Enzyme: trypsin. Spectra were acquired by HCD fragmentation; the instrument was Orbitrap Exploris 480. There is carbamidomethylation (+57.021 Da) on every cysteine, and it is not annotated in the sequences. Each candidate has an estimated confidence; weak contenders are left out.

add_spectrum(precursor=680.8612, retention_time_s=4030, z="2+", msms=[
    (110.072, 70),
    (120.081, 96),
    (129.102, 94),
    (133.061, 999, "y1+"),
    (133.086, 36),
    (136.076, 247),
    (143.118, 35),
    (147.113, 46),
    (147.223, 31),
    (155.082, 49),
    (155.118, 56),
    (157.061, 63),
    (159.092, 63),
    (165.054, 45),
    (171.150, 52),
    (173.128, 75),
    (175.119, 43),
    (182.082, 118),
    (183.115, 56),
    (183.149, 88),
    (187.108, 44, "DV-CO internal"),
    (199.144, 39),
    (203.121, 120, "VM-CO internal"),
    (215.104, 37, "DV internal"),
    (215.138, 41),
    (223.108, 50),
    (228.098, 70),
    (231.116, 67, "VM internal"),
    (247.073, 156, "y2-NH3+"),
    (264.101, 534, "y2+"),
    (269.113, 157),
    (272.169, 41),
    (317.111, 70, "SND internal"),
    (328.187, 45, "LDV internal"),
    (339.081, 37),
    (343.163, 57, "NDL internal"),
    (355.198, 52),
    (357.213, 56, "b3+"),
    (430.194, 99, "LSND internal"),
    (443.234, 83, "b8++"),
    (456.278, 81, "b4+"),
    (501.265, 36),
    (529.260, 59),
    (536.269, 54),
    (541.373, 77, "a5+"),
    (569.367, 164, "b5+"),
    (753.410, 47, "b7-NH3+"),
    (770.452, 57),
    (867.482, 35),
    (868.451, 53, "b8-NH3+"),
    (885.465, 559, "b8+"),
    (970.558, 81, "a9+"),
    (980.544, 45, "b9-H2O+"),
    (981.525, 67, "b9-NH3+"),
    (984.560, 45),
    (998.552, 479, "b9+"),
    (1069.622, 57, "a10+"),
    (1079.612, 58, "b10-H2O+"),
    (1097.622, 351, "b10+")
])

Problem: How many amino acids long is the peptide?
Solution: The peptide is 12 residues long.

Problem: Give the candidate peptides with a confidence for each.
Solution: KLDVLSNDLVMN
ID confidence: very high

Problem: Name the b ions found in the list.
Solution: b3, b4, b5, b8, b9 and b10.

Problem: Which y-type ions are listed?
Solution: y1 and y2.

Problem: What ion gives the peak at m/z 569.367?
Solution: The peak at m/z 569.367 is b5+: the first 5 residues (KLDVL), charge 1+.